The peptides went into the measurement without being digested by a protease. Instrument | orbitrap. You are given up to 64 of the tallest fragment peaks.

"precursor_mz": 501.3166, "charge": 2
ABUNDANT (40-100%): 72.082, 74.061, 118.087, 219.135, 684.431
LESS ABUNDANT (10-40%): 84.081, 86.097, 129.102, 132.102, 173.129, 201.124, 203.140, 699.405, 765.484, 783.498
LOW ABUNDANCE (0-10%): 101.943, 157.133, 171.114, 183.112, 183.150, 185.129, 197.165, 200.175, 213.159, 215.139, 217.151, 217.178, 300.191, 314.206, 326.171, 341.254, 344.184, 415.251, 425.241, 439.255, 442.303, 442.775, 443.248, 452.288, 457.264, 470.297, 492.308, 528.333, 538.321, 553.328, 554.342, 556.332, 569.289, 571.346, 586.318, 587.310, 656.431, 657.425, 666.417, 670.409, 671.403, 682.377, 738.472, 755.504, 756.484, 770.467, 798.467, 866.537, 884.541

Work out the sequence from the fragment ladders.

The precursor's neutral mass is 1000.619 Da, given m/z 501.3166 and charge 2+.

Starting from a proton (1.007), the b series reads from the N-terminus:
b(n) 341.254: +340.247 = a gap, not read here
b(n) 470.297: +129.043 = E
b(n) 571.346: +101.049 = T
b(n) 684.431: +113.085 = L/I
b(n) 783.498: +99.067 = V
b(n) 884.541: +101.043 = T
Last b -> MH+ - H2O (whole peptide): 99.07 = V

The steps fix [gap 340.247]ETLVTV, where a mass stands for residues that they leave open. Read L as L or I.

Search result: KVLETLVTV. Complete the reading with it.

340.247 = KVL (calculated 340.247)
Total: 1000.617 Da calculated, 1000.619 Da from the precursor.

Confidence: 99%
Peak assignments:
72.082: Imm-V
74.061: Imm-T
84.081: Imm-K-17
86.097: Imm-L/I
118.087: y(1)
200.175: a(2)
201.124: y(2)-18
213.159: internal VL
215.139: internal TL
219.135: y(2)
300.191: y(3)-18
314.206: internal TLV
326.171: internal LET-18
341.254: b(3)
344.184: internal LET
442.303: a(4)
442.775: b(8)^2
443.248: internal VLET
452.288: b(4)-18
457.264: internal LETL
470.297: b(4)
492.308: parent-18^2
553.328: b(5)-18
571.346: b(5)
656.431: a(6)
666.417: b(6)-18
684.431: b(6)
755.504: a(7)
765.484: b(7)-18
783.498: b(7)
866.537: b(8)-18
884.541: b(8)